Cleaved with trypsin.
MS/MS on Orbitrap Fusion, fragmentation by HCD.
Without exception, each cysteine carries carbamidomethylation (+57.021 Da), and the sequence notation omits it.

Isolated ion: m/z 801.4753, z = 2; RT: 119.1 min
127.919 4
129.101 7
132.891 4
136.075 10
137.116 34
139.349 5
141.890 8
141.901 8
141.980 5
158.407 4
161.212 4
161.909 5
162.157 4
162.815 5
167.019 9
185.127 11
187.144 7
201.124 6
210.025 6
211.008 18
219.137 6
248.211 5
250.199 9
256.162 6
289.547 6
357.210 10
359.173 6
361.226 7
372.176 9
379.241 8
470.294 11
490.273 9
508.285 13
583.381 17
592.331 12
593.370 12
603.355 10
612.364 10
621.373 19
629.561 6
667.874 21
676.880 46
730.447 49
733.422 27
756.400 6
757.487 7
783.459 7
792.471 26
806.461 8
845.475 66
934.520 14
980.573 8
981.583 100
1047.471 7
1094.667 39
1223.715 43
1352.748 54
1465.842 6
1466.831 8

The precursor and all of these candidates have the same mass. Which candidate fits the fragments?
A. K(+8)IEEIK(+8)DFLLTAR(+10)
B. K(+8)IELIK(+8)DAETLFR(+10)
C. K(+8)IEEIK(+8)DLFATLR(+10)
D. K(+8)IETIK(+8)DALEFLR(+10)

Candidate A, K(+8)IEEIK(+8)DFLLTAR(+10). Totals of matched b and y ions: 20 for A, 9 for B, 17 for C and 10 for D.

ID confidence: 99%
Ion assignments: 185.13 (y1) | 250.20 (b2) | 256.16 (y2) | 357.21 (y3) | 361.23 (b3-H2O) | 372.18 (internal IEE) | 379.24 (b3) | 470.29 (y4) | 490.27 (b4-H2O) | 508.29 (b4) | 583.38 (y5) | 593.37 (a5) | 603.36 (b5-H2O) | 612.36 (y10 2+) | 621.37 (b5) | 667.87 (y11-H2O 2+) | 676.88 (y11 2+) | 730.45 (y6) | 733.42 (y12 2+) | 757.49 (b6) | 792.47 (prec-H2O 2+) | 845.48 (y7) | 981.58 (y8) | 1094.67 (y9) | 1223.72 (y10) | 1352.75 (y11) | 1465.84 (y12)